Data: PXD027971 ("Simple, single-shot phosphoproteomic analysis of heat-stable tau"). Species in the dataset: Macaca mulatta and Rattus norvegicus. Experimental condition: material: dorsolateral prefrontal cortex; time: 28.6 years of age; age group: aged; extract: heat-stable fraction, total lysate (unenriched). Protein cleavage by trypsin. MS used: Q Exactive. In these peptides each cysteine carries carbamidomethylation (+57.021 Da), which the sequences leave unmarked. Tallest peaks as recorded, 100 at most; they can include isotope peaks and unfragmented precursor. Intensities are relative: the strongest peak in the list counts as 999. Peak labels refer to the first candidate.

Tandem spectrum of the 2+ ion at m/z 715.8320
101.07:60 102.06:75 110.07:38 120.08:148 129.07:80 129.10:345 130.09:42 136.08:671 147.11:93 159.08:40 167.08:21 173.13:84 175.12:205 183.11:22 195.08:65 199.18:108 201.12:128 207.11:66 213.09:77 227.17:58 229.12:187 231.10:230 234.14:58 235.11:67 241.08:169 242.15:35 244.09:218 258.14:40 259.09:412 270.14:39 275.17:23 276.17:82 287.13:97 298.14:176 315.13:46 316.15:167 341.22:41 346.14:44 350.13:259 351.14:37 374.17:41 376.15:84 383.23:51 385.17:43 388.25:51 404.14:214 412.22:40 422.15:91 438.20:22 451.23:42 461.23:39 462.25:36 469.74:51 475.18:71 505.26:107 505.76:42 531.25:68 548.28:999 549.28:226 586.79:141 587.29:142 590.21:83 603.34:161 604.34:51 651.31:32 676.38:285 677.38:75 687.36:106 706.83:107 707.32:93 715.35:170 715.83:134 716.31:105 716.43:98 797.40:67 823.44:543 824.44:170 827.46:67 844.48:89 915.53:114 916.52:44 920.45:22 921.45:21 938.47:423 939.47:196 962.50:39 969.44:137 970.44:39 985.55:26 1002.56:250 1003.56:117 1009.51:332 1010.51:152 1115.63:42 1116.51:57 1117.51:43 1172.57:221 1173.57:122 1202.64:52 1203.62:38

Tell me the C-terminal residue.
The residue is arginine (R).

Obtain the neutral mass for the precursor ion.
From (m/z − 1.00728) × 2 we get 1429.649 Da.

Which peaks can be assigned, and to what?
175.12 -> y1 | 451.23 -> y3 | 548.28 -> y4 | 676.38 -> y5 | 823.44 -> y6 | 412.22 -> y6 2+ | 938.47 -> y7 | 469.74 -> y7 2+ | 1009.51 -> y8 | 505.26 -> y8 2+ | 1172.57 -> y9 | 586.79 -> y9 2+ | 651.31 -> y10 2+ | 259.09 -> b2 | 422.15 -> b3 | 287.13 -> y2-NH3 | 531.25 -> y4-NH3 | 241.08 -> b2-H2O | 404.14 -> b3-H2O | 475.18 -> b4-H2O | 590.21 -> b5-H2O | 102.06 -> a1 | 231.10 -> a2 | 706.83 -> prec-H2O 2+ | 715.83 -> prec 2+ | 207.11 -> internal YA-CO | 235.11 -> internal YA | 276.17 -> internal FK | 350.13 -> internal YAD | 374.17 -> internal PFE | 120.08 -> Imm-F | 136.08 -> Imm-Y | 351.14 -> internal YAD 13C | 505.76 -> y8 2+ 13C | 549.28 -> y4 13C | 587.29 -> y9 2+ 13C | 677.38 -> y5 13C | 707.32 -> prec-H2O 2+ 13C | 824.44 -> y6 13C | 939.47 -> y7 13C | 1010.51 -> y8 13C | 1173.57 -> y9 13C

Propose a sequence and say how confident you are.
EEYADFKPFER (0.99)